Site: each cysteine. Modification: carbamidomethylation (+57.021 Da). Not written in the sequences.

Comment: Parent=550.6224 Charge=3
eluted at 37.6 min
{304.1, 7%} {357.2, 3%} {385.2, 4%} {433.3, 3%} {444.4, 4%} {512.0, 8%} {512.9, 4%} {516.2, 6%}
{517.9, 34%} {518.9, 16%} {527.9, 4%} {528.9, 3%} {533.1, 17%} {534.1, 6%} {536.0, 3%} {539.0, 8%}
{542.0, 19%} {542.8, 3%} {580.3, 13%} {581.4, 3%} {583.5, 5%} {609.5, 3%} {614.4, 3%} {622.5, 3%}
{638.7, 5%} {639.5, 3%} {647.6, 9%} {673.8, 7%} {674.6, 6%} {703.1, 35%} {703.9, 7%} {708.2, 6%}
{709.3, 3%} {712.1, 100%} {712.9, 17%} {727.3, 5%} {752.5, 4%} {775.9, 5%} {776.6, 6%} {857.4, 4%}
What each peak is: y2 +ER (304.1), y3 +E (433.3), y4 +F (580.3), y9^2 (583.5), y10^2 +Q (647.6), y11^2 +E (712.1), y12^2 +K (775.9), y12^3 (517.9), b3 +VKE (357.2), b5 +QE (614.4), b6 +L (727.3), b10^2 (609.5), b11^2 +E (673.8), y4 M+1 (581.4)
ID: VKEQELSQKFEER, probability 0.99
Bonds covered: 9 of 12 | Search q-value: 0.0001 | From protein: Uncharacterized protein (NWMN_1631, A0A0H3KH29) | Position in protein: 59-71 | Species: Staphylococcus aureus

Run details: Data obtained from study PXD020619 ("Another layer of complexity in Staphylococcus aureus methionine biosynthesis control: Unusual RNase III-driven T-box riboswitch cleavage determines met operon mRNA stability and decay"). The sample comes from Staphylococcus aureus subsp. aureus str. Newman. Protease: trypsin. Ions fragmented via CID. Fragment m/z values are accurate only to about 0.5.